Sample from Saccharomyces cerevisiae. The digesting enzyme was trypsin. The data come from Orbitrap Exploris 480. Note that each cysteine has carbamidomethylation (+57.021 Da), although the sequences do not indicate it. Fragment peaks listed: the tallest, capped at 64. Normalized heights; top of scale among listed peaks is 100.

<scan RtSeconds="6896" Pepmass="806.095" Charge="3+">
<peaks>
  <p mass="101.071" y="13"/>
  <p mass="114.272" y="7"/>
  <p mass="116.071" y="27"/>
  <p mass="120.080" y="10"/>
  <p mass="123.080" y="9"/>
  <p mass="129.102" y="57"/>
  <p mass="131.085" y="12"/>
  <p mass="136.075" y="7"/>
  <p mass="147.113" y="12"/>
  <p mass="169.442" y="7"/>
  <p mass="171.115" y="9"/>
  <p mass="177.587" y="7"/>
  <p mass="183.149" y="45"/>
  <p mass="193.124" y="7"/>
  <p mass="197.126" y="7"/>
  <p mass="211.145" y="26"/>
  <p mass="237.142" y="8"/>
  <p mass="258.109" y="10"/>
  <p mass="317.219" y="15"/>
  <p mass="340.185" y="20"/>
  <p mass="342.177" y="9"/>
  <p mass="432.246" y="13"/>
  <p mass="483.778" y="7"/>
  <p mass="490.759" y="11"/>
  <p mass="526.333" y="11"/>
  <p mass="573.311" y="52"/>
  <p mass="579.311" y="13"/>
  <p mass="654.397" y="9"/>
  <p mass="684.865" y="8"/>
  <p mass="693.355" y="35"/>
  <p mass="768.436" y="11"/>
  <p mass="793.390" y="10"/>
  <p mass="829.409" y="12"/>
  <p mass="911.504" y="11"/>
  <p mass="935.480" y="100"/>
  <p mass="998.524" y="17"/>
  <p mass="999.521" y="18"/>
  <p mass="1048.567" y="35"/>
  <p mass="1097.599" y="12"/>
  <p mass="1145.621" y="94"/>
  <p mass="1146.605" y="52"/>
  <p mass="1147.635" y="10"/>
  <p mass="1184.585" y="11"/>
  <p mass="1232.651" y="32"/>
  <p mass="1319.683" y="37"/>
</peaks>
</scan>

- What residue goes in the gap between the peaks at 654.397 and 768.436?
  Observed difference: 114.039. Matching residue: asparagine (N). Residue mass: 114.043.

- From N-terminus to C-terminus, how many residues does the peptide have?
  The peptide has 22 residues.

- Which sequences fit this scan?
  LKNAVQNE(+14.02)SVSSPIELNFDAVK (probable)

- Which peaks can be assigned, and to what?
  y8 at 935.480, y10 at 1145.621, y1-H2O at 129.102, y10 2+ at 573.311, internal PI-CO at 183.149, y12 at 1319.683, y6 at 693.355, y9 at 1048.567, y11 at 1232.651, internal PI at 211.145, internal PIE at 340.185, b9 isotope at 999.521, b9 at 998.524, y3 at 317.219, immonium Q at 101.071, y5 at 579.311, y4 at 432.246, y1 at 147.113, b10 at 1097.599, b9-H2O 2+ at 490.759, b5 at 526.333, b8 at 911.504, b7 at 768.436, immonium F at 120.080, internal NE(+14.02) at 258.109, internal VQN at 342.177, b6 at 654.397, b13 2+ at 684.865